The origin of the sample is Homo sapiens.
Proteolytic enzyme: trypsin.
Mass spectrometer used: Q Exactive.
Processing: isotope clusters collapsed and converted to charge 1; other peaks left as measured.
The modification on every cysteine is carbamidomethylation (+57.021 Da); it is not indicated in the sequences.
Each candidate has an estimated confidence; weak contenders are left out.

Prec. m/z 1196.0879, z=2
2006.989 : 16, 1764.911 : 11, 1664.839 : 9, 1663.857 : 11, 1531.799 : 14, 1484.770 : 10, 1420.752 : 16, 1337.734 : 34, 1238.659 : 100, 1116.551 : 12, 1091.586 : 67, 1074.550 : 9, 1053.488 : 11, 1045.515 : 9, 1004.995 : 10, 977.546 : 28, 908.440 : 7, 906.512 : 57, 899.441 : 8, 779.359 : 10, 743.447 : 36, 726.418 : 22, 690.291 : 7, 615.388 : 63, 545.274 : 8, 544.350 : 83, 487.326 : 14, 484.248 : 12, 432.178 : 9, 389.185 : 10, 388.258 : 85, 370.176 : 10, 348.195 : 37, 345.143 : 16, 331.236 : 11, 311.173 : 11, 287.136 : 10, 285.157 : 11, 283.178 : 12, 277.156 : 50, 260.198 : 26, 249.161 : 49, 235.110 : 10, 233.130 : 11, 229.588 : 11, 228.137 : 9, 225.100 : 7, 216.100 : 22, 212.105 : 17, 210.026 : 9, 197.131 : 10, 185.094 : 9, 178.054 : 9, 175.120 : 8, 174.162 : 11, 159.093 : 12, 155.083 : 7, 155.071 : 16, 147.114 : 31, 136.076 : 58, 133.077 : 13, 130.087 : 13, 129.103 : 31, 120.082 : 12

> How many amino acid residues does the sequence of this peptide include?
Its length is 22 residues.

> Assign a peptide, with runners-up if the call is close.
IYASQTDQM(+15.99)VFNAYQAGVGALK, 0.99

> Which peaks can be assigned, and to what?
120.082 is immonium F | 129.103 is y1-18 | 130.087 is y1-17 | 136.076 is immonium Y | 147.114 is y1 | 216.100 is internal SQ | 228.137 is internal AGV | 235.110 is internal YA | 249.161 is a2 | 260.198 is y2 | 277.156 is b2 | 285.157 is internal AGVG | 287.136 is internal ASQ | 331.236 is y3 | 345.143 is internal QTD | 348.195 is b3 | 388.258 is y4 | 432.178 is internal SQTD | 487.326 is y5 | 544.350 is y6 | 545.274 is b5-18 | 615.388 is y7 | 726.418 is y8-17 | 743.447 is y8 | 779.359 is b7 | 906.512 is y9 | 977.546 is y10 | 1091.586 is y11 | 1238.659 is y12 | 1337.734 is y13 | 1484.770 is y14 | 1663.857 is y16-64 | 1764.911 is y17-64

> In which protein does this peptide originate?
Charged multivesicular body protein 7 (CHMP7, Q8WUX9), residues 312 to 333.